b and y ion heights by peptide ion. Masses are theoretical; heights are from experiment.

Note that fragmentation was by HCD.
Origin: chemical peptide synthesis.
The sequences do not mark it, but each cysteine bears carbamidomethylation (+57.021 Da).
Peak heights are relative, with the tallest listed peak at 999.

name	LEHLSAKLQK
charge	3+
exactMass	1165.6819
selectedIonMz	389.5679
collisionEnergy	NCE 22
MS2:
147.113 (64) (y1+)
243.134 (171) (b2+)
258.679 (17) (y4++)
337.713 (44) (y6++)
380.193 (85) (b3+)
388.255 (75) (y3+)
394.255 (82) (y7++)
462.785 (999) (y8++)
493.277 (21) (b4+)
510.795 (36) (b9++)
516.350 (28) (y4+)
527.306 (548) (y9++)
587.388 (20) (y5+)
651.346 (27) (b6+)
674.420 (76) (y6+)
787.504 (52) (y7+)
END

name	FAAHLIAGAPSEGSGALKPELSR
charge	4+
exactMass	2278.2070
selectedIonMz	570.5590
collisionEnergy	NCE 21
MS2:
175.119 (1) (y1+)
219.113 (6) (b2+)
270.650 (1) (b5++)
301.169 (9) (y5++)
327.192 (10) (b6++)
353.205 (5) (y10+++)
362.711 (10) (b7++)
365.216 (3) (y6++)
375.235 (3) (y3+)
391.221 (25) (b8++)
415.226 (1) (y12+++)
421.758 (2) (y7++)
426.740 (72) (b9++)
457.277 (4) (y8++)
475.266 (19) (b10++)
476.588 (999) (y14+++)
485.788 (18) (y9++)
500.267 (26) (y15+++)
518.782 (8) (b11++)
519.274 (10) (y16+++)
529.304 (23) (y10++)
540.293 (16) (b5+)
542.953 (10) (y17+++)
557.814 (110) (y11++)
560.302 (3) (b18+++)
580.648 (1) (y18+++)
583.304 (8) (b12++)
601.330 (21) (y5+)
611.814 (4) (b13++)
622.336 (55) (y12++)
653.377 (25) (b6+)
655.330 (3) (b14++)
664.029 (1) (y20+++)
665.852 (111) (y13++)
683.841 (1) (b15++)
687.708 (17) (y21+++)
711.387 (10) (y22+++)
714.378 (445) (y14++)
719.360 (1) (b16++)
724.414 (21) (b7+)
729.425 (3) (y6+)
749.897 (8) (y15++)
775.902 (2) (b17++)
778.407 (31) (y16++)
781.436 (59) (b8+)
813.926 (23) (y17++)
842.509 (1) (y7+)
852.473 (217) (b9+)
870.468 (2) (y18++)
1036.557 (1) (b11+)
END

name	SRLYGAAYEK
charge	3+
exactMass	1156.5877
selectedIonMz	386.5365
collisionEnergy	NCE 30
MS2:
147.113 (481) (y1+)
220.113 (16) (y3++)
244.140 (510) (b2+)
255.632 (35) (y4++)
276.155 (442) (y2+)
291.150 (25) (y5++)
357.224 (561) (b3+)
439.219 (610) (y3+)
510.256 (794) (y4+)
520.288 (178) (b4+)
577.309 (999) (b5+)
581.293 (186) (y5+)
638.314 (364) (y6+)
648.346 (412) (b6+)
719.383 (57) (b7+)
END

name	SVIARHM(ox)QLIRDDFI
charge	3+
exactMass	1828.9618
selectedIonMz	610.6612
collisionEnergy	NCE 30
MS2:
132.102 (129) (y1+)
187.108 (239) (b2+)
279.170 (33) (y2+)
300.192 (36) (b3+)
332.698 (30) (b6++)
406.216 (53) (b7++)
470.245 (56) (b8++)
526.787 (26) (b9++)
664.389 (60) (b6+)
730.377 (66) (y11++)
765.896 (393) (y12++)
776.407 (158) (b13++)
778.409 (88) (y6+)
822.438 (999) (y13++)
849.941 (115) (b14++)
891.493 (72) (y7+)
1019.552 (32) (y8+)
END

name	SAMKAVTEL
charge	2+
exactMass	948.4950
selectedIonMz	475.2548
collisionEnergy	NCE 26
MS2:
132.102 (999) (y1+)
159.076 (289) (b2+)
261.145 (97) (y2+)
588.317 (228) (b6+)
689.365 (171) (b7+)
791.433 (351) (y7+)
818.408 (472) (b8+)
END

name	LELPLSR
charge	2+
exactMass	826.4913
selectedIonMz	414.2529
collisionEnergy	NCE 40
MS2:
175.119 (412) (y1+)
236.648 (230) (y4++)
243.134 (570) (b2+)
262.151 (135) (y2+)
375.235 (178) (y3+)
472.288 (999) (y4+)
585.372 (459) (y5+)
714.414 (150) (y6+)
END

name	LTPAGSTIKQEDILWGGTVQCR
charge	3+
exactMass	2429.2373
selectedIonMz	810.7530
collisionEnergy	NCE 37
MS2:
175.119 (164) (y1+)
215.139 (101) (b2+)
335.150 (79) (y2+)
383.229 (16) (b4+)
463.208 (129) (y3+)
499.287 (75) (b10++)
527.282 (97) (b6+)
562.277 (109) (y4+)
621.322 (31) (b12++)
628.330 (23) (b7+)
663.324 (69) (y5+)
720.346 (267) (y6+)
777.367 (999) (y7+)
963.447 (598) (y8+)
1076.531 (177) (y9+)
1189.615 (71) (y10+)
1241.637 (51) (b12+)
1304.642 (46) (y11+)
1433.684 (45) (y12+)
1561.743 (34) (y13+)
1689.838 (30) (y14+)
END

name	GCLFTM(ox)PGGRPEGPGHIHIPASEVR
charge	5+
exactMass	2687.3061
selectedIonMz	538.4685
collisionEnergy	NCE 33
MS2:
175.119 (70) (y1+)
218.059 (427) (b2+)
274.187 (173) (y2+)
329.680 (218) (y6++)
331.143 (95) (b3+)
403.230 (19) (y3+)
454.751 (62) (y8++)
478.212 (13) (b4+)
490.262 (100) (y4+)
511.293 (23) (y9++)
532.615 (24) (y15+++)
595.776 (34) (b11++)
622.662 (32) (y18+++)
655.013 (744) (y19+++)
658.352 (999) (y6+)
685.370 (51) (y13++)
704.025 (86) (y20+++)
737.708 (129) (y21+++)
771.436 (108) (y7+)
786.731 (21) (y22+++)
908.495 (146) (y8+)
982.016 (40) (y19++)
1055.534 (72) (y20++)
END